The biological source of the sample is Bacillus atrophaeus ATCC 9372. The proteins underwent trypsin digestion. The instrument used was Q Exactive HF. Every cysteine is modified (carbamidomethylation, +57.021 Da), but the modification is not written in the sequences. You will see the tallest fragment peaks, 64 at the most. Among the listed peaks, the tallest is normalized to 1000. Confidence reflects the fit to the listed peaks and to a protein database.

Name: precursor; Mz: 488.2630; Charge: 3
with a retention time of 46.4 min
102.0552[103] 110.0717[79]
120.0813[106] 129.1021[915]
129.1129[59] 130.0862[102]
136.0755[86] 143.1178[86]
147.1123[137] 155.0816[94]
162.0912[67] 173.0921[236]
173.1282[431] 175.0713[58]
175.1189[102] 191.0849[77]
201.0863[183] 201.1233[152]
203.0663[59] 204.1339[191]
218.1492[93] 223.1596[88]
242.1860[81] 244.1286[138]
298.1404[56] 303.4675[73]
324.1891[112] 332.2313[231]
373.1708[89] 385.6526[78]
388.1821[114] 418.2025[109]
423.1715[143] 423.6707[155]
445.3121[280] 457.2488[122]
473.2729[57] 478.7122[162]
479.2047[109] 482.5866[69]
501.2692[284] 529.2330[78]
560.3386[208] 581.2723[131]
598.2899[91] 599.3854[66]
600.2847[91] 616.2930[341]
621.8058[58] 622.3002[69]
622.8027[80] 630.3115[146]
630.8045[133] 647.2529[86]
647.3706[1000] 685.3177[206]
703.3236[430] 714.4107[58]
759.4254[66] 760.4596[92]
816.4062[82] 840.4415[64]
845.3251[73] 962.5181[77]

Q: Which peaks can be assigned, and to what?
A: {"147.1123": "y1", "204.1339": "y2", "332.2313": "y3", "445.3121": "y4", "223.1596": "y4++", "560.3386": "y5", "647.3706": "y6", "324.1891": "y6++", "760.4596": "y7", "962.5181": "y9", "244.1286": "b2", "388.1821": "b4", "501.2692": "b5", "616.2930": "b6", "703.3236": "b7", "816.4062": "b8", "129.1021": "y1-H2O", "130.0862": "y1-NH3", "685.3177": "b7-H2O", "473.2729": "a5", "482.5866": "p-NH3+++", "173.1282": "int(SL-CO)", "175.0713": "int(DS-CO)", "201.1233": "int(SL)", "203.0663": "int(DS)", "242.1860": "int(LK)", "373.1708": "int(DSGI)"}

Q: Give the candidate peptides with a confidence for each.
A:
1. KDSGIDSLSDLKGK (0.99)

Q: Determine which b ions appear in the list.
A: b2, b4, b5, b6, b7 and b8.